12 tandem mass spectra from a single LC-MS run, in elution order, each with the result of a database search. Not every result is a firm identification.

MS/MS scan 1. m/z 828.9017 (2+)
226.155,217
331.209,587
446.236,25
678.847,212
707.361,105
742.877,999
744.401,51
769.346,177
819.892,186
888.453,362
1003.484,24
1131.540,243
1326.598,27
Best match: GDAGPKGADGSP[+15.9949]GKDGVR
Posterior probability: 70%
Annotation:
226.155,217 <int PK>
331.209,587 <y3>
446.236,25 <y4>
678.847,212 <y14^2>
707.361,105 <y15^2>
742.877,999 <y16^2>
744.401,51 <y7>
769.346,177 <b9>
819.892,186 <p-H2O^2>
888.453,362 <y9>
1003.484,24 <y10>
1131.540,243 <y12>
1326.598,27 <b15>

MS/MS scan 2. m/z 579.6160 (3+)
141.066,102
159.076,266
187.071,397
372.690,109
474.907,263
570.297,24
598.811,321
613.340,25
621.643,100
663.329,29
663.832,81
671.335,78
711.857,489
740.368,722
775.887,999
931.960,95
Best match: GEAGPQ[+0.9840]GPRGSEGPQGVR
Posterior probability: 90%
Mods: deamidation on Q6; Calculated monoisotopic mass: 1735.8238 Da; Bond coverage: 7 of 17; Source protein: Collagen alpha-1(I) chain (COL1A1, P02452)
Annotation:
141.066,102 <?>
159.076,266 <a2>
187.071,397 <b2>
372.690,109 <?>
474.907,263 <?>
570.297,24 <y11^2>
598.811,321 <y12^2>
613.340,25 <y6>
621.643,100 <?>
663.329,29 <y13^2>
663.832,81 <?>
671.335,78 <?>
711.857,489 <y14^2>
740.368,722 <y15^2>
775.887,999 <y16^2>
931.960,95 <?>

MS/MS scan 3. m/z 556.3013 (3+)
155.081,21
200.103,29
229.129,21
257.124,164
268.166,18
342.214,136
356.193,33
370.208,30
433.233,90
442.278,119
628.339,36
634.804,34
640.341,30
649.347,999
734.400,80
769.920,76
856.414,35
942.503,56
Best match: GAAGIP[+15.9949]GGKGEKGEPGLR
Posterior probability: 35%
Annotation:
155.081,21 <int PG>
200.103,29 <b3>
229.129,21 <a4>
257.124,164 <b4>
268.166,18 <int PGL>
342.214,136 <a5>
356.193,33 <int P[+15.9949]GGK>
370.208,30 <b5>
433.233,90 <?>
442.278,119 <y4>
628.339,36 <y6>
634.804,34 <?>
640.341,30 <y13-H2O^2>
649.347,999 <y13^2>
734.400,80 <y15^2>
769.920,76 <y16^2>
856.414,35 <?>
942.503,56 <y9>

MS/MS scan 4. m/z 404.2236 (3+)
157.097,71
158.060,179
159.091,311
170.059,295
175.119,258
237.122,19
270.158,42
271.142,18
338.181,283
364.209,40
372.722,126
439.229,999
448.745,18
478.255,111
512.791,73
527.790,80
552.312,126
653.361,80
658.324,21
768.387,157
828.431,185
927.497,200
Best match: WKKN[+0.9840]TLTYR
Posterior probability: 99%
Mods: deamidation on N4; Calculated monoisotopic mass: 1209.6506 Da; Bond coverage: 8 of 8; Source protein: Matrix metalloproteinase-20 (MMP20, O60882)
Annotation:
157.097,71 <?>
158.060,179 <?>
159.091,311 <immonium W>
170.059,295 <?>
175.119,258 <y1>
237.122,19 <?>
270.158,42 <?>
271.142,18 <b4-NH3^2>
338.181,283 <y2>
364.209,40 <?>
372.722,126 <?>
439.229,999 <y3>
448.745,18 <y7^2>
478.255,111 <?>
512.791,73 <y8^2>
527.790,80 <?>
552.312,126 <y4>
653.361,80 <y5>
658.324,21 <?>
768.387,157 <y6>
828.431,185 <?>
927.497,200 <?>

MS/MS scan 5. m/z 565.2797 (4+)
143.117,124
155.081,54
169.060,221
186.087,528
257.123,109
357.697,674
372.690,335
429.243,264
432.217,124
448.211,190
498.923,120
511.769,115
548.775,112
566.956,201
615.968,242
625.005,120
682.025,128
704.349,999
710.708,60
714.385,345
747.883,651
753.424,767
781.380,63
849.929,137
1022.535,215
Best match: GQAGVM[+15.9949]GFP[+15.9949]GPKGAAGEPGKAGER
Posterior probability: 35%
Annotation:
143.117,124 <?>
155.081,54 <int GP>
169.060,221 <b2-NH3>
186.087,528 <b2>
257.123,109 <b3>
357.697,674 <y7^2>
372.690,335 <?>
429.243,264 <?>
432.217,124 <y4>
448.211,190 <?>
498.923,120 <y16^3>
511.769,115 <?>
548.775,112 <?>
566.956,201 <y18^3>
615.968,242 <y19^3>
625.005,120 <?>
682.025,128 <?>
704.349,999 <?>
710.708,60 <?>
714.385,345 <y7>
747.883,651 <y16^2>
753.424,767 <?>
781.380,63 <?>
849.929,137 <y18^2>
1022.535,215 <?>

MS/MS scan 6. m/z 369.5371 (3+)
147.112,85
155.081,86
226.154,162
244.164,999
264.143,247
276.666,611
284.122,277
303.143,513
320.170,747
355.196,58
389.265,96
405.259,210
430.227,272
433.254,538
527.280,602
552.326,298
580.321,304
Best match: YRLFPGEPK
Posterior probability: 99%
Mods: none; Calculated monoisotopic mass: 1105.5920 Da; Bond coverage: 6 of 8; Source protein: Matrix metalloproteinase-20 (MMP20, O60882)
Annotation:
147.112,85 <y1>
155.081,86 <int PG>
226.154,162 <y2-H2O>
244.164,999 <y2>
264.143,247 <y5^2>
276.666,611 <?>
284.122,277 <int PGE>
303.143,513 <b2-NH3>
320.170,747 <b2>
355.196,58 <y3-H2O>
389.265,96 <?>
405.259,210 <a3>
430.227,272 <y4>
433.254,538 <b3>
527.280,602 <y5>
552.326,298 <a4>
580.321,304 <b4>

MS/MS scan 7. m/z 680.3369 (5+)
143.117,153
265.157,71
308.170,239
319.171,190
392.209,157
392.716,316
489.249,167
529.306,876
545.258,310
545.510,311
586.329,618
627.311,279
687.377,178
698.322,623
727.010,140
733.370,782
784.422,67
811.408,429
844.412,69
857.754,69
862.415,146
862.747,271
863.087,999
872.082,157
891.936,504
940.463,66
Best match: GLHGEFGLP[+15.9949]GPAGP[+15.9949]RGERGPP[+15.9949]GESGAAGPTGPIGSR
Posterior probability: 10%
Other possibilities: GLHGEFGLP[+15.9949]GP[+15.9949]AGPRGERGPP[+15.9949]GESGAAGPTGPIGSR, 10%; GLHGEFGLP[+15.9949]GPAGPRGERGP[+15.9949]P[+15.9949]GESGAAGPTGPIGSR, 10%
Annotation (best match):
143.117,153 <a2>
265.157,71 <y5^2>
308.170,239 <b3>
319.171,190 <y3>
392.209,157 <?>
392.716,316 <y8^2>
489.249,167 <?>
529.306,876 <y5>
545.258,310 <?>
545.510,311 <?>
586.329,618 <y6>
627.311,279 <?>
687.377,178 <y7>
698.322,623 <b7>
727.010,140 <?>
733.370,782 <?>
784.422,67 <y8>
811.408,429 <b8>
844.412,69 <?>
857.754,69 <?>
862.415,146 <?>
862.747,271 <?>
863.087,999 <y28^3>
872.082,157 <b28^3>
891.936,504 <?>
940.463,66 <?>

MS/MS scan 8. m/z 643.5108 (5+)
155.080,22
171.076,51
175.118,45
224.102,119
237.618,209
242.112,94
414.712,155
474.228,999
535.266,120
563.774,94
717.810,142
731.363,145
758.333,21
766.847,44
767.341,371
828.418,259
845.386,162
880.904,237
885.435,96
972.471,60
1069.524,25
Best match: GPSGPP[+15.9949]GPDGNKGEP[+15.9949]GVVGAVGTAGPSGPSGLP[+15.9949]GER
Posterior probability: 30%
Annotation:
155.080,22 <b2>
171.076,51 <int P[+15.9949]G>
175.118,45 <y1>
224.102,119 <b3-H2O>
237.618,209 <y4^2>
242.112,94 <b3>
414.712,155 <y8^2>
474.228,999 <y4>
535.266,120 <y11^2>
563.774,94 <y12^2>
717.810,142 <?>
731.363,145 <y7>
758.333,21 <b17-NH3^2>
766.847,44 <b17^2>
767.341,371 <?>
828.418,259 <y8>
845.386,162 <?>
880.904,237 <?>
885.435,96 <y9>
972.471,60 <y10>
1069.524,25 <y11>

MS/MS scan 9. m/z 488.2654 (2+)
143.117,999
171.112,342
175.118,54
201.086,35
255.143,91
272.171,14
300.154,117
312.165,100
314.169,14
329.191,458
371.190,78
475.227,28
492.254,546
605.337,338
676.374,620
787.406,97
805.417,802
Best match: GIQ[+0.9840]ALYGPR
Posterior probability: 99%
Mods: deamidation on Q3; Calculated monoisotopic mass: 974.5185 Da; Bond coverage: 7 of 8; Source protein: Matrix metalloproteinase-20 (MMP20, O60882)
Annotation:
143.117,999 <a2>
171.112,342 <b2>
175.118,54 <y1>
201.086,35 <int Q[+0.9840]A>
255.143,91 <y2-NH3>
272.171,14 <y2>
300.154,117 <b3>
312.165,100 <y3-NH3>
314.169,14 <int IQ[+0.9840]A>
329.191,458 <y3>
371.190,78 <b4>
475.227,28 <y4-NH3>
492.254,546 <y4>
605.337,338 <y5>
676.374,620 <y6>
787.406,97 <?>
805.417,802 <y7>

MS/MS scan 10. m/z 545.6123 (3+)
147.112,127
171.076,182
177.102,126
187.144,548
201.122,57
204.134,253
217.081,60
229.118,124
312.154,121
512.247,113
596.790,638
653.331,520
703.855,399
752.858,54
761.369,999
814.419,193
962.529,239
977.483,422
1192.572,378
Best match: LN[+0.9840]TLSQYSRYGFGK
Posterior probability: 90%
Mods: deamidation on N2; Calculated monoisotopic mass: 1633.8100 Da; Bond coverage: 8 of 13; Source protein: Ameloblastin (AMBN, Q9NP70)
Annotation:
147.112,127 <y1>
171.076,182 <?>
177.102,126 <?>
187.144,548 <?>
201.122,57 <a2>
204.134,253 <y2>
217.081,60 <int N[+0.9840]T>
229.118,124 <b2>
312.154,121 <b3-H2O>
512.247,113 <?>
596.790,638 <y10^2>
653.331,520 <y11^2>
703.855,399 <y12^2>
752.858,54 <y13-NH3^2>
761.369,999 <y13^2>
814.419,193 <y7>
962.529,239 <?>
977.483,422 <y8>
1192.572,378 <y10>

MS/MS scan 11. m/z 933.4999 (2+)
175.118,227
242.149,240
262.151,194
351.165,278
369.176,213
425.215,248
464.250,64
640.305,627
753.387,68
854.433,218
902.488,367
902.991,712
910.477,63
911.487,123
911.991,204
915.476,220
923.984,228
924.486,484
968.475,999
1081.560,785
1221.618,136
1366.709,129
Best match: QLGSLQ[+0.9840]RLNTLSQYSR as its M+1 isotope
Posterior probability: 60%
Other possibilities: QLGSLQRLN[+0.9840]TLSQYSR as its M+1 isotope, 20%; QLGSLQRLNTLSQYSR as its M+2 isotope, 5%
Source protein: Ameloblastin (AMBN, Q9NP70)
Annotation (best match):
175.118,227 <y1>
242.149,240 <b2>
262.151,194 <y2>
351.165,278 <?>
369.176,213 <b4-NH3>
425.215,248 <y3>
464.250,64 <?>
640.305,627 <y5>
753.387,68 <y6>
854.433,218 <y7>
902.488,367 <?>
902.991,712 <?>
910.477,63 <?>
911.487,123 <?>
911.991,204 <?>
915.476,220 <?>
923.984,228 <p-H2O^2>
924.486,484 <p-NH3^2>
968.475,999 <y8>
1081.560,785 <y9>
1221.618,136 <?>
1366.709,129 <y11>

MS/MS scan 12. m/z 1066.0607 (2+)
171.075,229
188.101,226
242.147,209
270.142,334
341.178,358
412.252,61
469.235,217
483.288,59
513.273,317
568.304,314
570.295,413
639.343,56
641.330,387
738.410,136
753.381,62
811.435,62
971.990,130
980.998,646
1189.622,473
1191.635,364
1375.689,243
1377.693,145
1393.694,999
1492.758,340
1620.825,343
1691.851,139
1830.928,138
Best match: GLP[+15.9949]GVAGAVGEP[+15.9949]GP[+15.9949]LGIAGPP[+15.9949]GAR
Posterior probability: 70%
Annotation:
171.075,229 <int P[+15.9949]G>
188.101,226 <?>
242.147,209 <int GIA>
270.142,334 <int P[+15.9949]GV>
341.178,358 <b4>
412.252,61 <?>
469.235,217 <int P[+15.9949]GVAGA>
483.288,59 <?>
513.273,317 <y5>
568.304,314 <b7>
570.295,413 <y6>
639.343,56 <b8>
641.330,387 <y7>
738.410,136 <b9>
753.381,62 <?>
811.435,62 <y9>
971.990,130 <y22-H2O^2>
980.998,646 <y22^2>
1189.622,473 <?>
1191.635,364 <?>
1375.689,243 <y15-H2O>
1377.693,145 <b16>
1393.694,999 <y15>
1492.758,340 <y16>
1620.825,343 <y18>
1691.851,139 <y19>
1830.928,138 <y21-NH3>

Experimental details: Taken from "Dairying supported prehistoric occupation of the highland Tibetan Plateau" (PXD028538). The specimen is from Homo sapiens. Calculus demineralized in EDTA, SP3 protocol (GuHCl, TCEP, CAA, magnetic beads), trypsin digestion, C18 StageTip desalting; nanoACQUITY C18 HSS T3 nanoLC, Q Exactive DDA top-12 HCD, positive mode. Recorded for this sample: extract: SP3 protein extraction, tryptic peptides. Digestion protease: trypsin. Instrument | Q Exactive.